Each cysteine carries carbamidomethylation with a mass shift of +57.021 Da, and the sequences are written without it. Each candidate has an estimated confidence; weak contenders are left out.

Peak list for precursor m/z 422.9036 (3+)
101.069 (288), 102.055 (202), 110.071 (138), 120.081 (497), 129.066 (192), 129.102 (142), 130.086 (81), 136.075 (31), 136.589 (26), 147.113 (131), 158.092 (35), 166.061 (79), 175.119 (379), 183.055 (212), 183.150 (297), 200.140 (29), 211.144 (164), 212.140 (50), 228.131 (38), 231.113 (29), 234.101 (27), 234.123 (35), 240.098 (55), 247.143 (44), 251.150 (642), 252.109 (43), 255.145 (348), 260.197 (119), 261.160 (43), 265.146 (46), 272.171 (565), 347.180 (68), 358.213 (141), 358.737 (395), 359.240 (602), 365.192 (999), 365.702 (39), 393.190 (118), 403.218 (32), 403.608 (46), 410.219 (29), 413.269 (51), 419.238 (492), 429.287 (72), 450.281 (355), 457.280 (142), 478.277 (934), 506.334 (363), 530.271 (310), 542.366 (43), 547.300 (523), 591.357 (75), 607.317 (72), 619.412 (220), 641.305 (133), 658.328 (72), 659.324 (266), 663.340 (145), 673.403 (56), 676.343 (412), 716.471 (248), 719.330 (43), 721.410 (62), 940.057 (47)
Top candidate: IHNILEQFPR (confidence 99%)
Elemental formula: C58H91N17O15
Monoisotopic mass: 1265.6881 Da
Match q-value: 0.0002
Stretches of unproven order: I1-H2
Peak labels:
* 365.192 = b3
* 478.277 = b4
* 251.150 = b2
* 272.171 = y2
* 547.300 = y4
* 120.081 = immonium F
* 419.238 = y3
* 676.343 = y5
* 175.119 = y1
* 450.281 = a4
* 255.145 = y2-NH3
* 530.271 = y4-NH3
* 101.069 = immonium Q
* 659.324 = y5-NH3
* 102.055 = immonium E
* 110.071 = immonium H
* 591.357 = b5
* 658.328 = y5-H2O
* 347.180 = b3-H2O
* 252.109 = int(HN)
* 228.131 = int(NI)
* 158.092 = y1-NH3
* 200.140 = int(NI-CO)
* 136.589 = y2^2

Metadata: The biological material was derived from Drosophila melanogaster. The sample: strain: w1118; material: sperm from seminal vesicles; time: 7 days old; medium: cornmeal medium. Proteolytic enzyme: trypsin. Mass spectrometer used: Q Exactive.